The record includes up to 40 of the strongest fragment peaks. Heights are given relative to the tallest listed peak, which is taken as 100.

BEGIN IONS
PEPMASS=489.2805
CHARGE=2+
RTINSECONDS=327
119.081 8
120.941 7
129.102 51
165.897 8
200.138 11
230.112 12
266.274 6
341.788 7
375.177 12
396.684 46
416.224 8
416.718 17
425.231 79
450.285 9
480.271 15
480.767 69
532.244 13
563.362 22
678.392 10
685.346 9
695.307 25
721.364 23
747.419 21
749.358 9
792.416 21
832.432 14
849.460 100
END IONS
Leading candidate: KGNDIFRK
Confidence: 0.99
Modified residues: none; Calculated mass: 976.5454 Da; Mass error: +1.1 ppm; Bond coverage: 5 of 7; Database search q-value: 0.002; Taxon: Eubacterium maltosivorans; Neutral mass: 976.546 Da; Residues whose order the peaks leave open: G2-N3, F6-R7
Ions assigned:
y_1-H2O	129.102
b_7++	416.224
y_7-NH3++	416.718
y_7++	425.231
y_3	450.285
prec-H2O++	480.271
prec-NH3++	480.767
y_4	563.362
y_5	678.392
y_7-NH3	832.432
y_7	849.460

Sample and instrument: Species: Eubacterium maltosivorans. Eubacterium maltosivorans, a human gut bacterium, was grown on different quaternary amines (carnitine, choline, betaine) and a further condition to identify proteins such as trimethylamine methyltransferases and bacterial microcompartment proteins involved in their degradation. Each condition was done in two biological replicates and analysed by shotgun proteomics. The sample: material: cells; medium: basal medium with 2.5 g/L peptone and 2.5 g/L yeast extract; treatment: betaine; dose: 20 mM; time: late exponential phase. Cleaved with trypsin. Run on Orbitrap Exploris 480, fragmented with HCD.